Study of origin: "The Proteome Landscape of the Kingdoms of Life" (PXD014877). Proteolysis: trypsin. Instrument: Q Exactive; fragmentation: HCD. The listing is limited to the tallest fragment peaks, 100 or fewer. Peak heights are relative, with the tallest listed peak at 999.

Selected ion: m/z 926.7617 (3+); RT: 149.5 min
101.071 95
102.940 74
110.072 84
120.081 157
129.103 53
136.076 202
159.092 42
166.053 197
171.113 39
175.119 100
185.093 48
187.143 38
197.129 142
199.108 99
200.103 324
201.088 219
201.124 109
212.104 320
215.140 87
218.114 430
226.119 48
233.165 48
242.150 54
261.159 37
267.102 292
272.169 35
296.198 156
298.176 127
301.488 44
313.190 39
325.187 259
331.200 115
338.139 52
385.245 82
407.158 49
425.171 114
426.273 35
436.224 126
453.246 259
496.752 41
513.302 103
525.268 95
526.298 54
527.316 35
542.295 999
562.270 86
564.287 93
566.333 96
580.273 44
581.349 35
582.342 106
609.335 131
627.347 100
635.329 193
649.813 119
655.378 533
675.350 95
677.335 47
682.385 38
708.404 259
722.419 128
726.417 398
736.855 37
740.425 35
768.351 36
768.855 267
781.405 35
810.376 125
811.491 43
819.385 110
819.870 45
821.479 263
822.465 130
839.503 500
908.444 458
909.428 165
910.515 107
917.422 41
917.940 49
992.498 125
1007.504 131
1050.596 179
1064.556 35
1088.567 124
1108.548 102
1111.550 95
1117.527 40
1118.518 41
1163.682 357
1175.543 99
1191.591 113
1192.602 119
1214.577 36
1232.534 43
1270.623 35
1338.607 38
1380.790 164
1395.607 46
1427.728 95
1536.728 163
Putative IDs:
1. LFN[Deamidated]STSSHLEDYSSTTVSWAQFNR: 80%
Labelled peaks:
| m/z | ion |
|---|---|
| 101.071 | imm Q |
| 110.072 | imm H |
| 120.081 | imm F |
| 136.076 | imm Y |
| 159.092 | imm W |
| 175.119 | y1 |
| 233.165 | a2 |
| 261.159 | b2 |
| 436.224 | y3 |
| 564.287 | y4 |
| 635.329 | y5 |
| 908.444 | y7 |
| 1007.504 | y8 |
| 1108.548 | y9 |
| 1117.527 | b10 |
| 1191.591 | y10-H2O |
| 1192.602 | y10-H2O iso1 |
| 1232.534 | b11 |
| 1395.607 | b12 |